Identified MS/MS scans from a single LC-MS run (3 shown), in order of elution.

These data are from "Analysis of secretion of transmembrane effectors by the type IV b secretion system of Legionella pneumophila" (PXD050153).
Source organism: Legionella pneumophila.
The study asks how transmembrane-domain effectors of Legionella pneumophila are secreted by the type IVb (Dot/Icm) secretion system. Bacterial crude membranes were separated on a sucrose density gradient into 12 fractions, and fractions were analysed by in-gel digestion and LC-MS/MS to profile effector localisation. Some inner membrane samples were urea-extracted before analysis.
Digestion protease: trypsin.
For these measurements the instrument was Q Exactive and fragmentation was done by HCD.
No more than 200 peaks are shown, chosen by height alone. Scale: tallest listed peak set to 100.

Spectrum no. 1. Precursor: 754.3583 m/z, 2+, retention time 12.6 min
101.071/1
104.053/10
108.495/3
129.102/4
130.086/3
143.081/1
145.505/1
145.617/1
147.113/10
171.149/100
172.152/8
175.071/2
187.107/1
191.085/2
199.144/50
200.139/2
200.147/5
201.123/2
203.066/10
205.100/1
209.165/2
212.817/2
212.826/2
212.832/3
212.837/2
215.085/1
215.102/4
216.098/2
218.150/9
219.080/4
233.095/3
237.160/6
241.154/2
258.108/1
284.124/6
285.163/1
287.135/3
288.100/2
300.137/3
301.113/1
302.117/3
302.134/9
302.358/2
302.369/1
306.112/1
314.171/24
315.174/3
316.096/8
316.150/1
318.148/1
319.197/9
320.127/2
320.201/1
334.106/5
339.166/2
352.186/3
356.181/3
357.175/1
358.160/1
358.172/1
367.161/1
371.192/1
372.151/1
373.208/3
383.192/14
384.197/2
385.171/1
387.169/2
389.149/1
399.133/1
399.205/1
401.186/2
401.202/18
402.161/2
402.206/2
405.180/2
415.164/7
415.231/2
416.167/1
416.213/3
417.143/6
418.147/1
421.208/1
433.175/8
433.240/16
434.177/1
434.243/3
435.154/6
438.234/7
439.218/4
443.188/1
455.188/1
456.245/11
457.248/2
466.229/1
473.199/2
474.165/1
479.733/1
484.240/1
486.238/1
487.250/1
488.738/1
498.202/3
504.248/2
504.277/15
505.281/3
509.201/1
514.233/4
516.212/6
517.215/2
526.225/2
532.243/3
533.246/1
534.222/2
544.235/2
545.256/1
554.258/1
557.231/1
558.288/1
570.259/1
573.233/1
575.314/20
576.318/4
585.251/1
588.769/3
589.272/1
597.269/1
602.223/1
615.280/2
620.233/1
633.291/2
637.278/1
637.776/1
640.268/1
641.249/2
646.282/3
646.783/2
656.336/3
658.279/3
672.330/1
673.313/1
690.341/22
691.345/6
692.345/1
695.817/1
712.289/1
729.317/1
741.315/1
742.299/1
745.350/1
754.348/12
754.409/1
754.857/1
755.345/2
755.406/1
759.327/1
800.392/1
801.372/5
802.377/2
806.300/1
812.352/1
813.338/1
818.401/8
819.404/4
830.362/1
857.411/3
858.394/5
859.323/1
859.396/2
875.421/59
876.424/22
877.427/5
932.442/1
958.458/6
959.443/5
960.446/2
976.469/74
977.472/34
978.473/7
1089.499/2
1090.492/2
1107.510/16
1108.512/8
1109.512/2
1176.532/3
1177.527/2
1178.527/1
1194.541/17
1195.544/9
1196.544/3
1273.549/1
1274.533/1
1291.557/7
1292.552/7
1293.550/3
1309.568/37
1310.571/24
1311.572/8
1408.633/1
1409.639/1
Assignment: VVDSMTGQDAANTAK
Assignment confidence: 0.99
Close rivals: none in contention
PTMs: none
Share of listed intensity explained: 84%
Protein match: Signal recognition particle protein (ffh, A0AAP3HFS4)
Position in protein: 220-234
Taxon: Legionella pneumophila
Specificity: one end was not made by the enzyme
Assignments: 101.071: Imm-Q; 104.053: Imm-M; 129.102: y1-H2O; 130.086: y1-NH3; 143.081: internal-AA; 147.113: y1; 171.149: a2; 172.152: a2 M+1; 175.071: internal-DS-CO; 187.107: internal-VD-CO; 191.085: internal-SM-CO; 199.144: b2; 200.139: y2-H2O; 200.147: b2 M+1; 201.123: y2-NH3; 203.066: internal-DS; 205.100: internal-MT-CO; 215.085: internal-MT-H2O; 215.102: internal-VD; 216.098: internal-NT; 218.150: y2; 219.080: internal-SM; 233.095: internal-MT; 258.108: internal-DAA; 284.124: internal-VDS-H2O; 287.135: internal-TGQ; 301.113: internal-GQD; 302.117: internal-SMT-H2O; 302.134: internal-VDS; 314.171: b3; 315.174: b3 M+1; 316.096: internal-DSM-H2O; 319.197: y3; 320.127: internal-SMT; 320.201: y3 M+1; 334.106: internal-DSM; 358.172: internal-AANT; 372.151: internal-GQDA; 373.208: a4; 383.192: b4-H2O; 384.197: b4-H2O M+1; 401.186: y8-NH3²⁺; 401.202: b4; 402.161: internal-TGQD; 402.206: b4 M+1; 415.231: y4-H2O; 416.213: y4-NH3; 433.175: internal-VDSM; 433.240: y4; 434.177: internal-VDSM M+1; 434.243: y4 M+1; 435.154: internal-DSMT; 479.733: y10-H2O²⁺; 487.250: y5-NH3; 488.738: y10²⁺; 504.248: a5; 504.277: y5; 505.281: y5 M+1; 514.233: b5-H2O; 532.243: b5; 533.246: b5 M+1; 545.256: y11-H2O²⁺; 554.258: y11²⁺; 558.288: y6-NH3; 575.314: y6; 576.318: y6 M+1; 588.769: y12-H2O²⁺; 589.272: y12-H2O²⁺ M+1; 615.280: b6-H2O; 633.291: b6; 646.282: y13-H2O²⁺; 646.783: y13-H2O²⁺ M+1; 672.330: y7-H2O; 673.313: y7-NH3; 690.341: y7; 691.345: y7 M+1; 692.345: y7 M+2; 695.817: y14-H2O²⁺; 745.350: parent-H2O²⁺; 800.392: y8-H2O; 801.372: y8-NH3; 802.377: y8-NH3 M+1; 818.401: y8; 819.404: y8 M+1; 857.411: y9-H2O; 858.394: y9-NH3; 859.396: y9-NH3 M+1; 875.421: y9; 876.424: y9 M+1; 877.427: y9 M+2; 958.458: y10-H2O; 959.443: y10-NH3; 960.446: y10-NH3 M+1; 976.469: y10; 977.472: y10 M+1; 978.473: y10 M+2; 1089.499: y11-H2O; 1090.492: y11-H2O M+1; 1107.510: y11; 1108.512: y11 M+1; 1109.512: y11 M+2; 1176.532: y12-H2O; 1177.527: y12-H2O M+1; 1178.527: y12-H2O M+2; 1194.541: y12; 1195.544: y12 M+1; 1196.544: y12 M+2; 1291.557: y13-H2O; 1292.552: y13-NH3; 1293.550: y13-NH3 M+1; 1309.568: y13; 1310.571: y13 M+1; 1311.572: y13 M+2; 1408.633: y14; 1409.639: y14 M+1

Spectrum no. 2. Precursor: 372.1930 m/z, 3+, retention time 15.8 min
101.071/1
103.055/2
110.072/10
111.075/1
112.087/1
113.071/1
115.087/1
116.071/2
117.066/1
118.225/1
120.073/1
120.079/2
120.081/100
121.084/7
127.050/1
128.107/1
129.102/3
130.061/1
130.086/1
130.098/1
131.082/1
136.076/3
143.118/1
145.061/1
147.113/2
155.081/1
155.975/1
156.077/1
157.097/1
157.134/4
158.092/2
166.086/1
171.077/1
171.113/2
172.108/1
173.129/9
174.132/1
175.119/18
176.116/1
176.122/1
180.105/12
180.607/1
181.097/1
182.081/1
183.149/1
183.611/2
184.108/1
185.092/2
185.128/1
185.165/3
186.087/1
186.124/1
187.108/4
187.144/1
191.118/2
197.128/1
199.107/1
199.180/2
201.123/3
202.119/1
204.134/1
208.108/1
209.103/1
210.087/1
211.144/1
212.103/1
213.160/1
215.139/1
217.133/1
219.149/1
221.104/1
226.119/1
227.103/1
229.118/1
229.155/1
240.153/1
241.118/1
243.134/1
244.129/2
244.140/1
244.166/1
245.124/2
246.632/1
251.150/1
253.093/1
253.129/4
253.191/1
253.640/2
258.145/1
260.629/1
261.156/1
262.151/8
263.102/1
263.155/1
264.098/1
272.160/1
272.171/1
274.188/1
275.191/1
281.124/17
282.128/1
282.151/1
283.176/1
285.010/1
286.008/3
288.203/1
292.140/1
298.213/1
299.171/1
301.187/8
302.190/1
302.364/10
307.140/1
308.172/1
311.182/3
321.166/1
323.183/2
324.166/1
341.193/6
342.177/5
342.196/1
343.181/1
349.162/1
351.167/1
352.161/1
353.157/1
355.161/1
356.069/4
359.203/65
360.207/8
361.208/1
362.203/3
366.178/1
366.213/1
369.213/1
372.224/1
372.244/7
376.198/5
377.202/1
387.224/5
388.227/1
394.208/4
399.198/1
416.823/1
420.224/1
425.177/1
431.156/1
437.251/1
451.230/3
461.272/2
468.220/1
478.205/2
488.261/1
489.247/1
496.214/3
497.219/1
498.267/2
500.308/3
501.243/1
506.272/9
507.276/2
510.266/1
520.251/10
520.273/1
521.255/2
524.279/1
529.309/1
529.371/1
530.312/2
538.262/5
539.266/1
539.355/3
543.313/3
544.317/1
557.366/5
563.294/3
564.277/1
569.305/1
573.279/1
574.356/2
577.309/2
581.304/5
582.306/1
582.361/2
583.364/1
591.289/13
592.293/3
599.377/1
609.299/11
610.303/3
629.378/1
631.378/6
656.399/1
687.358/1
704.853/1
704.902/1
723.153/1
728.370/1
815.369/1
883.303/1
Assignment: HE[+14.0157]IGSAFPSR
Assignment confidence: 0.90
Close rivals: none in contention
PTMs: methylation on E2
Share of listed intensity explained: 66%
Protein match: Cell shape-determining protein MreB (mreB_1, A0A0C9N220)
Position in protein: 218-227
Taxon: Legionella pneumophila
Assignments: 110.072: Imm-H; 111.075: Imm-H M+1; 112.087: Imm-R-NH3; 117.066: internal-GS-CO; 120.081: Imm-F; 121.084: Imm-F M+1; 127.050: internal-GS-H2O; 143.118: internal-IG-CO; 145.061: internal-GS; 157.097: internal-PS-CO; 158.092: y1-NH3; 171.113: internal-IG; 175.119: y1; 176.122: y1 M+1; 180.105: y3²⁺; 180.607: y3²⁺ M+1; 185.092: internal-PS; 226.119: b4²⁺; 244.140: y2-H2O; 245.124: y2-NH3; 253.129: a2; 253.640: y4²⁺; 258.145: internal-IGS; 260.629: b5-H2O²⁺; 262.151: y2; 263.155: y2 M+1; 281.124: b2; 282.128: b2 M+1; 341.193: y3-H2O; 342.177: y3-NH3; 342.196: y3-H2O M+1; 343.181: y3-NH3 M+1; 359.203: y3; 360.207: y3 M+1; 361.208: y3 M+2; 366.213: a3; 376.198: b3-H2O; 377.202: b3-H2O M+1; 394.208: b3; 451.230: b4; 488.261: y4-H2O; 506.272: y4; 507.276: y4 M+1; 510.266: a5; 520.251: b5-H2O; 521.255: b5-H2O M+1; 538.262: b5; 539.266: b5 M+1; 577.309: y5; 581.304: a6; 582.306: a6 M+1; 591.289: b6-H2O; 592.293: b6-H2O M+1; 609.299: b6; 610.303: b6 M+1

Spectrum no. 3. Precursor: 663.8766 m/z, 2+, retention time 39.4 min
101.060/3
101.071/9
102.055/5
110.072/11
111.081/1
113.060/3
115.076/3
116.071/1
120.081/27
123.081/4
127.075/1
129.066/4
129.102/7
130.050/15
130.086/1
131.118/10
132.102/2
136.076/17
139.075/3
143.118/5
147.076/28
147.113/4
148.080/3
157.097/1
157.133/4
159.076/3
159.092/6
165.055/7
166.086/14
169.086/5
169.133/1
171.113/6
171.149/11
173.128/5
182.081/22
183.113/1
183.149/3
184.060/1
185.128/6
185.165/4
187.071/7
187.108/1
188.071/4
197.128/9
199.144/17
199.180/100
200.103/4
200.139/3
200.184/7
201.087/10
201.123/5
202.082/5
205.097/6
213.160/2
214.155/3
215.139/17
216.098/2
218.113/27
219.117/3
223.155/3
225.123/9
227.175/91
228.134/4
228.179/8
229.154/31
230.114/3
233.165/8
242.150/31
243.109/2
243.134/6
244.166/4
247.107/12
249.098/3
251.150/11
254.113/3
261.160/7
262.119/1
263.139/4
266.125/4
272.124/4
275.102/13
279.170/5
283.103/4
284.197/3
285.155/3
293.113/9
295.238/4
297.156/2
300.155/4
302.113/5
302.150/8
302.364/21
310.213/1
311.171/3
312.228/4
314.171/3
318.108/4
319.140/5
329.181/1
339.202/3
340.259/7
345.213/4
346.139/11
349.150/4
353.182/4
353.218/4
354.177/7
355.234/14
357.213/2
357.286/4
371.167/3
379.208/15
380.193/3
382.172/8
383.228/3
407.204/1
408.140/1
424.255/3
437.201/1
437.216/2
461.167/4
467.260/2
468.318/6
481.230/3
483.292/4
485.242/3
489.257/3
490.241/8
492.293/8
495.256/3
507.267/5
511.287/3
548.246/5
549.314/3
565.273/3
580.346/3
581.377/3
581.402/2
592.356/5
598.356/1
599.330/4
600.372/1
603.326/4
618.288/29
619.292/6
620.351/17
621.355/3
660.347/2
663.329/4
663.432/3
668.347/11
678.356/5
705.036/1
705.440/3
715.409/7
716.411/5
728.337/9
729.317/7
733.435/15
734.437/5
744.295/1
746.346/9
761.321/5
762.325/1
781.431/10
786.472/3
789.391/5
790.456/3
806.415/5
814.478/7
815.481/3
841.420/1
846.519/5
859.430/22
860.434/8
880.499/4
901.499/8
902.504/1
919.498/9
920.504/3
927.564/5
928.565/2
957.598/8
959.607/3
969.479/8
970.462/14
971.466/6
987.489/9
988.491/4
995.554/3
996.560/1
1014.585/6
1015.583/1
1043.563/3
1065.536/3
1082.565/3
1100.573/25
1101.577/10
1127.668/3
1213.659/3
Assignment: LLLQIQHIGEY
Assignment confidence: 0.99
Close rivals: none in contention
PTMs: none
Share of listed intensity explained: 38%
Specificity: one end was not made by the enzyme
Assignments: 101.071: Imm-Q; 102.055: Imm-E; 110.072: Imm-H; 136.076: Imm-Y; 182.081: y1; 199.180: a2; 200.184: a2 M+1; 227.175: b2; 228.179: b2 M+1; 293.113: y2-H2O; 300.155: internal-IGE; 340.259: b3; 355.234: internal-LLQ; 379.208: internal-IQH; 437.216: internal-HIGE; 468.318: b4; 481.230: y4; 483.292: internal-LQIQ; 485.242: y8-H2O²⁺; 492.293: internal-IQHI; 507.267: internal-QIQH; 581.402: b5; 618.288: y5; 619.292: y5 M+1; 728.337: y6-H2O; 729.317: y6-NH3; 746.346: y6; 841.420: y7-H2O; 846.519: b7; 859.430: y7; 860.434: y7 M+1; 959.607: b8; 969.479: y8-H2O; 970.462: y8-NH3; 971.466: y8-NH3 M+1; 987.489: y8; 988.491: y8 M+1; 1082.565: y9-H2O; 1100.573: y9; 1101.577: y9 M+1; 1213.659: y10